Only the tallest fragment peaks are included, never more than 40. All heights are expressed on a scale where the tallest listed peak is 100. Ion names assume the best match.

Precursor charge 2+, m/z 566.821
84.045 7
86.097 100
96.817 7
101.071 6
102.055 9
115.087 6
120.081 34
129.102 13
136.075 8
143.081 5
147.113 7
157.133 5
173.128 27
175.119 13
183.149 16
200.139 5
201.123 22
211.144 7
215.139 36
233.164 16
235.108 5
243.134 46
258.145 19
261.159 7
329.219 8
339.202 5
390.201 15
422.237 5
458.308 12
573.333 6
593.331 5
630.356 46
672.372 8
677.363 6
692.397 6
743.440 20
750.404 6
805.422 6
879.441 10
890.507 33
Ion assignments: E-H2O immonium at 84.045 | L/I immonium at 86.097 | E immonium at 102.055 | F immonium at 120.081 | y1 at 175.119 | a2 at 215.139 | internal-FL-CO at 233.164 | b2 at 243.134 | internal-FL at 261.159 | b3 at 390.201 | y4 at 458.308 | y5 at 573.333 | y6 at 630.356 | y7 at 743.440 | y8 at 890.507
Possible peptides:
* LEFLGDAVLR - 0.99
Modified residues: none; Formula: C52H85N13O15; Matched intensity: 64%; Backbone bonds with an ion: 6 of 9; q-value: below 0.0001

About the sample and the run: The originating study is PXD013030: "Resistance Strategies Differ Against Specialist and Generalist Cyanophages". Experimental condition: organism: Synechococcus; treatment: uninfected. Proteolysis: trypsin. Instrument used: Q Exactive. Fragmentation used: HCD.